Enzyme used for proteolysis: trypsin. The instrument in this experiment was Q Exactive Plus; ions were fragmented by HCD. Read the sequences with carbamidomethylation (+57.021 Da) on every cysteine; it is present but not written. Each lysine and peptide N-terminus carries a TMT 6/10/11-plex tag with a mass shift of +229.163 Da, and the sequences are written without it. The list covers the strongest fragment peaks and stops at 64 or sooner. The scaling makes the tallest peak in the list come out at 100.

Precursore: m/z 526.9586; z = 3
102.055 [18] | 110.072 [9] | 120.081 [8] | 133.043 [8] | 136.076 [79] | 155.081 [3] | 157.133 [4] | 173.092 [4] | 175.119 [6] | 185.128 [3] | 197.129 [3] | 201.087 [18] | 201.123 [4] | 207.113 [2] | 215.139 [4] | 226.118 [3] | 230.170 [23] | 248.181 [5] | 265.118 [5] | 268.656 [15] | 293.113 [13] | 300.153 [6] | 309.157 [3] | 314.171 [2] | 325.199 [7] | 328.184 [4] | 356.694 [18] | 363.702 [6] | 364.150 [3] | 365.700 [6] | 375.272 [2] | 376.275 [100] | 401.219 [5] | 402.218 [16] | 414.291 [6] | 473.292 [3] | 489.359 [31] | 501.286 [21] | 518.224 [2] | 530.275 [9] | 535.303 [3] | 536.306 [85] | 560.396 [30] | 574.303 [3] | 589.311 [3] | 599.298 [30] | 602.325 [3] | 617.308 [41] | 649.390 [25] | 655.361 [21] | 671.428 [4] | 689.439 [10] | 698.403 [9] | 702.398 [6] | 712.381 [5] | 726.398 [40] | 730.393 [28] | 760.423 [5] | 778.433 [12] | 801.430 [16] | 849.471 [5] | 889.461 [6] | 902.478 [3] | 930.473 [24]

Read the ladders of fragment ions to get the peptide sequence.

The neutral mass is 1577.854 Da for the 3+ precursor at m/z 526.9586.

For the y series, read from the C-terminus and start from water plus a proton (19.018):
y1 376.275: +357.257 = K(+229.16)
y2 536.306: +160.031 = C(+57.02)
y3 649.390: +113.084 = L/I
y4 778.433: +129.043 = E
y5 849.471: +71.038 = A
Step from the final y ion to the whole peptide (MH+): 729.39 = a gap (residues unknown)

Reading the b ions from the N-terminus, with a proton (1.007) as the start:
b2 402.218: +401.211 = a mass that would fit D + G, after taking off the terminal +229.16
b 530.275: +128.057 = a mass that would fit Q, or A + G
b 617.308: +87.033 = S
b 730.393: +113.085 = L/I
b 801.430: +71.037 = A
b 930.473: +129.043 = E
Difference between MH+ less water and the last b ion: 630.38 = a gap (residues unknown)

Result: <gap 401.211><gap 128.057>SLAELCK, incomplete where a mass is shown. L is written for L/I.

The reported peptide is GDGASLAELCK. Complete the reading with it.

Gap 401.211 -> [+229.1629]-GD (401.211)
Gap 128.057 -> GA (128.059)
Peptide mass: 1577.849 Da (calculated).

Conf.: almost certain
Peak identities:
- Imm-E, 102.055
- Imm-C(cam), 133.043
- LA-28 internal, 157.133
- AE-28 internal, 173.092
- LA internal, 185.128
- AE internal, 201.087
- SL internal, 201.123
- cleaved tag, 230.170
- y2(2+), 268.656
- LAE internal, 314.171
- y3(2+), 325.199
- y1, 376.275
- b2, 402.218
- b4, 530.275
- y2, 536.306
- a5, 589.311
- b5-18, 599.298
- b5, 617.308
- y3, 649.390
- a6, 702.398
- b6-18, 712.381
- b6, 730.393
- y4-18, 760.423
- y4, 778.433
- b7, 801.430
- y5, 849.471
- a8, 902.478
- b8, 930.473